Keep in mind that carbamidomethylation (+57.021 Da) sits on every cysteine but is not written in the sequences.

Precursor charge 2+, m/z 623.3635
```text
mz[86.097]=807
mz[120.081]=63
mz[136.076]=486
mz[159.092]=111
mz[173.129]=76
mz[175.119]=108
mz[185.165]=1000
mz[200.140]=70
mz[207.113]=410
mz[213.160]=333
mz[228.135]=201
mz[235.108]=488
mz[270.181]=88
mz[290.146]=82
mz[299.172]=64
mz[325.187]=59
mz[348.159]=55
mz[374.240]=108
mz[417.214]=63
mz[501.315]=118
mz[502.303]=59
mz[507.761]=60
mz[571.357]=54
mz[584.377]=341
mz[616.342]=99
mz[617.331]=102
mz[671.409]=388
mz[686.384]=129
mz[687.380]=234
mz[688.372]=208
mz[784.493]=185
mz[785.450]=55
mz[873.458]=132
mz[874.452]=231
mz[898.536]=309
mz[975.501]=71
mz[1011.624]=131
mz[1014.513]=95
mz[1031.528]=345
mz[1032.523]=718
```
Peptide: YALNLSPINLK
Match probability: 99%
Competing matches: -
Mods: none
Chemical formula: C58H96N14O16
Mass error: -0.3 ppm
Intensity explained: 46%
Species: Synechocystis sp.
Precursor neutral mass: 1244.712 Da
Matched peaks:
m/z 86.10: immonium L/I
m/z 136.08: immonium Y
m/z 200.14: internal LN-CO
m/z 207.11: a2+
m/z 228.14: internal LN
m/z 235.11: b2+
m/z 299.17: internal ALN
m/z 325.19: internal PIN
m/z 374.24: y3+
m/z 584.38: y5+
m/z 671.41: y6+
m/z 784.49: y7+
m/z 898.54: y8+
m/z 1011.62: y9+
Apparently also in the isolation window: VIGTWADVLNR/2 at m/z 622.34, with y1+ 175.12, b2+ 213.16, b3+ 270.18, y4+ 501.32, y5+ 616.34, y6+ 687.38, y7+ 873.46, y9+ 1031.53

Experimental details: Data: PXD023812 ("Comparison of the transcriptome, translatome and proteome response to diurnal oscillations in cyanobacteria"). The sample under study is from Synechocystis sp. PCC 6803 substr. GT-I. Sample conditions: strain: PCC 6803 substrain GT-I; material: cells; medium: BG-11; setting: turbidostat photobioreactor, artificial day-night light regime, 7% CO2. Proteolysis was carried out with trypsin. Run on Q Exactive HF, fragmented with HCD.